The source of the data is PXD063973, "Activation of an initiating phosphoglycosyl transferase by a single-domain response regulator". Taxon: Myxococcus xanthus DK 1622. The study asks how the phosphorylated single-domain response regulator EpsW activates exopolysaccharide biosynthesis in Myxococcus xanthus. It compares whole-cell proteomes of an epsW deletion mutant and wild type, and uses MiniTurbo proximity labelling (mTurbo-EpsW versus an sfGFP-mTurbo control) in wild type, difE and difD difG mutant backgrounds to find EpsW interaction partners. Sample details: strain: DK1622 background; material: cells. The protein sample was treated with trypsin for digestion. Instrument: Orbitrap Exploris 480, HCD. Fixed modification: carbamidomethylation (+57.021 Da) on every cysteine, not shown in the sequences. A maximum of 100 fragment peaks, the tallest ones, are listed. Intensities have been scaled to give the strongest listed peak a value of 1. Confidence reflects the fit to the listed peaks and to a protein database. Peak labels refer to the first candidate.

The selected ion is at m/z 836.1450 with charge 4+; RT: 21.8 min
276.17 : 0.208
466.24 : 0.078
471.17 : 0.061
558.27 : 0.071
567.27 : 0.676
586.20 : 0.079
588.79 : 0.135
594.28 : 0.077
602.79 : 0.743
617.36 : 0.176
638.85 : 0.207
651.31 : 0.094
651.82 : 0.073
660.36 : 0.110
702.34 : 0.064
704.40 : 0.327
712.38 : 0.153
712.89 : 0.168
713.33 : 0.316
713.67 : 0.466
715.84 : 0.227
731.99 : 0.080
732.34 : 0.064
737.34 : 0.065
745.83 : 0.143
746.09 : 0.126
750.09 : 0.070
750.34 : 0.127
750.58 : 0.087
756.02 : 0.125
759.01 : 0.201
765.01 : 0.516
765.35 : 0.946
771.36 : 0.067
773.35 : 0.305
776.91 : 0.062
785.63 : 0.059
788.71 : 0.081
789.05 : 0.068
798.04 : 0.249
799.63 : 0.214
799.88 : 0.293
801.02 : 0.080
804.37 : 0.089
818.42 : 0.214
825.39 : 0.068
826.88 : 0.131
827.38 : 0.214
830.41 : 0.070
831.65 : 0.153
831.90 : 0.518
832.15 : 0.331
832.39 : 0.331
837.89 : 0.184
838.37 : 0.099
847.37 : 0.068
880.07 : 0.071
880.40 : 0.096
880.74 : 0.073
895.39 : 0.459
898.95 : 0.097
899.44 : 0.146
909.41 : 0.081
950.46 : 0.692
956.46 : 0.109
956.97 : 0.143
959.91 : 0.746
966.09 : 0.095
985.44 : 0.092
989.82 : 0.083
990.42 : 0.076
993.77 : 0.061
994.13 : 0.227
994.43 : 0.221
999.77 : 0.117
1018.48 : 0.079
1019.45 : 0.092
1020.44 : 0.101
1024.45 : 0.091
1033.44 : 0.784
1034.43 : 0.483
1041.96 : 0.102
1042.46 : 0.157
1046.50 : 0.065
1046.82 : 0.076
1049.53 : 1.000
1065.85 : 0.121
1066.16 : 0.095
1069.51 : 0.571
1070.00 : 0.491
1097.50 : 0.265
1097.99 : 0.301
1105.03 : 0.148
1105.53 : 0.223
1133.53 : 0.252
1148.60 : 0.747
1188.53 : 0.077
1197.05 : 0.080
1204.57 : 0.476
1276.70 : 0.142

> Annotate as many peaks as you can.
617.36 y6; 704.40 y7 +S; 950.46 y9 +DM; 1049.53 y10 +V; 1148.60 y11 +V; 1276.70 y12 +K; 638.85 y12++; 712.38 y13++ +F; 776.91 y14++ +E; 898.95 y16++ +ED; 956.46 y17++ +D; 1069.51 y19++ +PE; 713.33 y19+++; 1105.03 y20++ +A; 804.37 y22+++ +SD; 1046.50 y29+++; 660.36 b6; 466.24 b9++ +PSS; 1133.53 b11 +SD; 567.27 b11++; 1204.57 b12 +A; 602.79 b12++; 651.31 b13++ +P; 715.84 b14++ +E; 773.35 b15++ +D; 837.89 b16++ +E; 895.39 b17++ +D; 959.91 b18++ +E; 1033.44 b19++ +F; 1097.50 b20++ +K; 731.99 b20+++; 765.01 b21+++ +V; 798.04 b22+++ +V; 880.07 b24+++ +DM; 966.09 b27+++ +SGN; 999.77 b28+++ +T; 818.42 y8-NH3; 1197.05 y22-H2O++; 558.27 b11-H2O++; 594.28 b12-NH3++; 1024.45 b19-H2O++; 831.65 p-H2O++++; 831.90 p-NH3++++; 276.17 int. FK; 471.17 int. PEDE; 586.20 int. PEDED; 712.89 y13++ M+1; 713.67 y19+++ M+1; 765.35 b21+++ M+1; 832.15 p-NH3++++ M+1; 899.44 y16++ M+1; 1105.53 y20++ M+1

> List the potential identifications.
  FGGNKRPSSSDAPEDEDEFKVVDMSGNTVVK (firm)

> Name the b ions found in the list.
b6, b9, b11, b12, b13, b14, b15, b16, b17, b18, b19, b20, b21, b22, b24, b27 and b28.

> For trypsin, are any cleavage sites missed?
No cut occurred after K5 and K20, so the count is 2.